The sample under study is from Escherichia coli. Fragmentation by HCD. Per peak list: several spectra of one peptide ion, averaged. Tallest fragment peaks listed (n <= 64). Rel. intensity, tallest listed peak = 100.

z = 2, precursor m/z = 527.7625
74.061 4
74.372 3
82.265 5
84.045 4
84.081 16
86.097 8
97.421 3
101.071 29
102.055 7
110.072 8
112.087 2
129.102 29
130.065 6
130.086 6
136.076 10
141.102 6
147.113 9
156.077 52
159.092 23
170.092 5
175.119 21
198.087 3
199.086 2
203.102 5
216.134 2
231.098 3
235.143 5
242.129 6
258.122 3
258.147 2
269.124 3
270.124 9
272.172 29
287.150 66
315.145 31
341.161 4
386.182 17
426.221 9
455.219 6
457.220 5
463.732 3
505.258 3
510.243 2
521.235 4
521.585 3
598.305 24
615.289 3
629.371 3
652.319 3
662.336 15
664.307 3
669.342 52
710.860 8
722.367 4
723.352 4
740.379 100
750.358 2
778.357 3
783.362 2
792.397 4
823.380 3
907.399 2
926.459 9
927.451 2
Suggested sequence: (cam)-AWAAATGGHR 0.99
Elemental formula: C45H67N17O13
Explained intensity: 59%
Bond coverage: 6 of 9
Protein: Ketol-acid reductoisomerase (NADP(+)) (ilvC, P05793)
Residues the ladder does not order: A5-T6, G7-H9
Ion assignments:
74.06,imm(T)
101.07,a(1)
110.07,imm(H)
112.09,imm(R-17)
159.09,imm(W)
175.12,y(1)
258.12,int WA
287.15,a(2)
315.15,b(2)
386.18,b(3)
426.22,y(4)
455.22,y(9)-17^2+
457.22,b(4)
463.73,y(9)^2+
510.24,b(5)-18
598.31,y(6)
652.32,y(7)-17
669.34,y(7)
722.37,y(8)-18
723.35,y(8)-17
740.38,y(8)
926.46,y(9)
927.45,y(9) iso1